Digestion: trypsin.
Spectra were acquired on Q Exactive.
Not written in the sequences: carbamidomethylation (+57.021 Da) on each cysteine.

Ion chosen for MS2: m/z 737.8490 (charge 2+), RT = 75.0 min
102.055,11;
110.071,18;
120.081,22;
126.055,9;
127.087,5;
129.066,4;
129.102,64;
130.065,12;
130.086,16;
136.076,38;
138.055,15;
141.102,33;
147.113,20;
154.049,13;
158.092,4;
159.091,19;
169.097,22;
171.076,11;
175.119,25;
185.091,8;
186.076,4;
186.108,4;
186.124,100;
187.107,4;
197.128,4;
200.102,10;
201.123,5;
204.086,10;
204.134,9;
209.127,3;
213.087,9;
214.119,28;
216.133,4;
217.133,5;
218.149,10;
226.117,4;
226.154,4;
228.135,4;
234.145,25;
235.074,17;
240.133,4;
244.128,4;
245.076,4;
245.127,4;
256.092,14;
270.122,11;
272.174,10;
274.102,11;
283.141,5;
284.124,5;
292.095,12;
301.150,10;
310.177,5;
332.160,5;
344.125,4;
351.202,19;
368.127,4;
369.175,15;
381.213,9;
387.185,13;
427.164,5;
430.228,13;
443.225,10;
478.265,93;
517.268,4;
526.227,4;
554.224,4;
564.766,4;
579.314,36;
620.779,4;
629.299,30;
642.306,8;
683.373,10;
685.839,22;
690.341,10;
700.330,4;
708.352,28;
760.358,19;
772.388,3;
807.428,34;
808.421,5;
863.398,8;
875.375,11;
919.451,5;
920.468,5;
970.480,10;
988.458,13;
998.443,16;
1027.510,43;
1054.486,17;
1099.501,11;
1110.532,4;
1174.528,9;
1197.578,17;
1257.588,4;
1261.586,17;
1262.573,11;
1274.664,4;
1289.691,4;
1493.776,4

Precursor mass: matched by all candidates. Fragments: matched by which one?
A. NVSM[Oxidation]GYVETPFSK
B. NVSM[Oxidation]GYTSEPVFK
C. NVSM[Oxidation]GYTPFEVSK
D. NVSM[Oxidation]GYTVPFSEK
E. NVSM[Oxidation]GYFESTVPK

Candidate A.

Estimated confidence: 99%
Peak identities: y(1) (147.113); y(2) (234.145); y(3) (381.213); y(4) (478.265); y(5) (579.314); y(6) (708.352); y(7) (807.428); y(8) (970.480); y(9) (1027.510); y(11) (1261.586); b(2) (214.119); b(3) (301.150); y(1)-H2O (129.102); y(1)-NH3 (130.086); y(2)-H2O (216.133); y(6)-H2O (690.341); y(11)-CH4SO (1197.578); b(3)-H2O (283.141); b(3)-NH3 (284.124); a(2) (186.124); internal VS-H2O (169.097); internal VS (187.107); internal PF-CO (217.133); internal SM[Oxidation] (235.074); internal PF (245.127); internal SM[Oxidation]G (292.095); internal PFS (332.160); internal M[Oxidation]GY (368.127); immonium E (102.055); immonium F (120.081); immonium Y (136.076)